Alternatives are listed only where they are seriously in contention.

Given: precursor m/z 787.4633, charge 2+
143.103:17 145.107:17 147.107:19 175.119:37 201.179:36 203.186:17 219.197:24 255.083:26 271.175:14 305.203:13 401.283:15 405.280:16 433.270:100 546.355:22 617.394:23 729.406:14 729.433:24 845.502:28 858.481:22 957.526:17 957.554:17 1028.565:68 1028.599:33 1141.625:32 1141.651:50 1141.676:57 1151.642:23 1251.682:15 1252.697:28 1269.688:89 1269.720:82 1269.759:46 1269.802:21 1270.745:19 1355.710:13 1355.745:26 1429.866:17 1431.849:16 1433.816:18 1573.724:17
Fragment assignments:
* 175.119 = y1
* 401.283 = y3
* 729.433 = y6
* 858.481 = y7
* 957.526 = y8
* 1028.565 = y9
* 1141.651 = y10
* 433.270 = b1
* 546.355 = b2
* 617.394 = b3
* 845.502 = b5
* 271.175 = y2-NH3
* 1269.688 = b9-NH3
* 405.280 = a1
Interpretation: [iTRAQ8plex]-QIAVEAQEILR
Confidence: near certain
Mods: an iTRAQ 8-plex tag on the N-terminus; Elemental formula: C62[13C]7H120N19[15N]O21; Monoisotopic mass: 1572.9142 Da; Error: -1.4 ppm; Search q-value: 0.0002; From protein: Flotillin (FLOT2, A0ABI8AMH0); Protein positions: 267-277; Species: Felis catus; Order taken from the database: A6-E8

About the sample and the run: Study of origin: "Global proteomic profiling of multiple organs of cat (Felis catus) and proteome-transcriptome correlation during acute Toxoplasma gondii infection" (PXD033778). Material from Felis catus was analysed. Enzymatic digestion was performed using trypsin. Instrument used: TripleTOF 5600.